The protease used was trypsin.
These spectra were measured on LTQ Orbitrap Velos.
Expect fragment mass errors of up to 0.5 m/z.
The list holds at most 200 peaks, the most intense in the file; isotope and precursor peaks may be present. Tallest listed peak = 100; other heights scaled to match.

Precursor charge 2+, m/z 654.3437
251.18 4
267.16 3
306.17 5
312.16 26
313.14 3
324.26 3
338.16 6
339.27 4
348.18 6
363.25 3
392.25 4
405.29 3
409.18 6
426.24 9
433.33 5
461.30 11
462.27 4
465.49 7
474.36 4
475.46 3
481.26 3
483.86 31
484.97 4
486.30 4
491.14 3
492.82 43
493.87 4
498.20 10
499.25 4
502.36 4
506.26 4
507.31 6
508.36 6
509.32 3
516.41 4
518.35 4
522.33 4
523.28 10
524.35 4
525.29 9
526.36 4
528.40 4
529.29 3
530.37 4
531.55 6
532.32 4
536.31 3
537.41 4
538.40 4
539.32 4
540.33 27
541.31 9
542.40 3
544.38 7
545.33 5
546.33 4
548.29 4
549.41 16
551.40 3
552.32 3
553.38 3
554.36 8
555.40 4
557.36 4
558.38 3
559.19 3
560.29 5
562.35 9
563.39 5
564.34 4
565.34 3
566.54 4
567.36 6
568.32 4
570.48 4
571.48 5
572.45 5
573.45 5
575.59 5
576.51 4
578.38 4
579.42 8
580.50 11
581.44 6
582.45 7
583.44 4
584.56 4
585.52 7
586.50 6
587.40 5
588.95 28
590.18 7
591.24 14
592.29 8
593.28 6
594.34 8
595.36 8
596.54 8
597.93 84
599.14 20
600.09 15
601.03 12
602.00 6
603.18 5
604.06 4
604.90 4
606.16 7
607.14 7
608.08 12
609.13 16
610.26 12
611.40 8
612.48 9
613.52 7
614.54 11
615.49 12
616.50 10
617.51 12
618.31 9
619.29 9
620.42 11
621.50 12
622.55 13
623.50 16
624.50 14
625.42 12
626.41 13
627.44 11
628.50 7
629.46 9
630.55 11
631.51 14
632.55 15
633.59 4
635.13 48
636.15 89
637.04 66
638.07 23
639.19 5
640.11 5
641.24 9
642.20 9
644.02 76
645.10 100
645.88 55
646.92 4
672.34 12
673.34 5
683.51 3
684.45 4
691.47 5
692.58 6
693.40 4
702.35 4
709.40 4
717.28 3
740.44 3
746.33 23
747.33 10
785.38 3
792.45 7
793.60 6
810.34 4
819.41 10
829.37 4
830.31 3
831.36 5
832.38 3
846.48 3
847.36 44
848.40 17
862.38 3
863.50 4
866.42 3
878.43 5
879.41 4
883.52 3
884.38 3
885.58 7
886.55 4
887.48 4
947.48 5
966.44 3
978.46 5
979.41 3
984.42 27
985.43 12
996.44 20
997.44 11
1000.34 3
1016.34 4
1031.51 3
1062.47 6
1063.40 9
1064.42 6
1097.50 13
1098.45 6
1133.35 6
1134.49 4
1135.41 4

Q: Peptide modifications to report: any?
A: Modifications to report: none.

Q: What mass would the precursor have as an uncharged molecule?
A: Evaluating 2 × (m/z − 1.00728) gives 1306.673 Da.

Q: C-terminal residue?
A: Arginine (R).

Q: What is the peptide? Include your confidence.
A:
1) IPIHTFTGEHR 0.99

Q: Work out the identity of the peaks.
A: 645.10 prec-H2O^2 | 597.93 y10^2 | 847.36 y7 | 492.82 y8^2 | 483.86 y8-H2O^2 | 984.42 y8 | 312.16 y2 | 746.33 y6 | 996.44 b9 | 848.40 y7 isotope | 549.41 y9^2 | 1097.50 y9 | 985.43 y8 isotope | 997.44 b9 isotope | 461.30 b4 | 498.20 y4 | 747.33 y6 isotope | 562.35 b5 | 792.45 b7-H2O | 1098.45 y9 isotope | 306.17 b3-H2O | 978.46 b9-H2O | 829.37 y7-H2O | 709.40 b6 | 462.27 b4 isotope | 499.25 y4 isotope | 966.44 y8-H2O | 324.26 b3 | 979.41 b9-H2O isotope

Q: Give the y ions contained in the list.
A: y2, y4, y6, y7, y8, y9 and y10.

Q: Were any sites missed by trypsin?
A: It has none.

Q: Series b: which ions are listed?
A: b3, b4, b5, b6 and b9.

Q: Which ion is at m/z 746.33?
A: That's y6 at m/z 746.33, in other words the last 6 residues (FTGEHR), charge 1+.